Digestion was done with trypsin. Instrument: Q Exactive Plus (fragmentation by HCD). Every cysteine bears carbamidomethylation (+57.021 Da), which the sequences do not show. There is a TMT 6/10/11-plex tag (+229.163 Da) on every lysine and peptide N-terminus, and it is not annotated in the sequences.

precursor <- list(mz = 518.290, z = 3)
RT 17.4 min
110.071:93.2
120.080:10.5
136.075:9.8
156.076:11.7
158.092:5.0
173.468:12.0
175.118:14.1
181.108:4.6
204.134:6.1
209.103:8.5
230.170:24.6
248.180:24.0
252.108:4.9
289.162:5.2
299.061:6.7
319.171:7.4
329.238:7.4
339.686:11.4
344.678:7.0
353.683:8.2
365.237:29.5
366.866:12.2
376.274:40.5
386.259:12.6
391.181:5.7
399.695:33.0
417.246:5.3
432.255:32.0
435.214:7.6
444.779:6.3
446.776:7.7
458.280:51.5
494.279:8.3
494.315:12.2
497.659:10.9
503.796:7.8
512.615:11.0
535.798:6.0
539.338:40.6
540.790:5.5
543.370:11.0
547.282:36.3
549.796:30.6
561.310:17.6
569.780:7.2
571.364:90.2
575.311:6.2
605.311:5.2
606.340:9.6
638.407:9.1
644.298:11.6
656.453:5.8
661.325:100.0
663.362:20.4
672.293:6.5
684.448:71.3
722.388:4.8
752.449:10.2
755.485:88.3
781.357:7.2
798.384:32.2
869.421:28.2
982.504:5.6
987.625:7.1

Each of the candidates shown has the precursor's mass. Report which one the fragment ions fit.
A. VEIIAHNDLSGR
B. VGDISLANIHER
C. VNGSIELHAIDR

Option A. Tally of matched b and y ions: 18 for A, 3 for B and 2 for C.

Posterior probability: 99%
Annotation: 110.071 -> H immonium | 158.092 -> y(1)-NH3 | 175.118 -> y(1) | 181.108 -> int. AH-CO | 209.103 -> int. AH | 230.170 -> whole tag | 252.108 -> int. HN | 319.171 -> y(3) | 329.238 -> b(1) | 391.181 -> y(7)-NH3++ | 399.695 -> y(7)++ | 432.255 -> y(4) | 435.214 -> y(8)++ | 446.776 -> b(6)++ | 458.280 -> b(2) | 503.796 -> b(7)++ | 512.615 -> parent-NH3+++ | 543.370 -> a(3) | 547.282 -> y(5) | 561.310 -> b(8)++ | 571.364 -> b(3) | 644.298 -> y(6)-NH3 | 656.453 -> a(4) | 661.325 -> y(6) | 684.448 -> b(4) | 755.485 -> b(5) | 781.357 -> y(7)-NH3 | 798.384 -> y(7) | 869.421 -> y(8) | 982.504 -> y(9)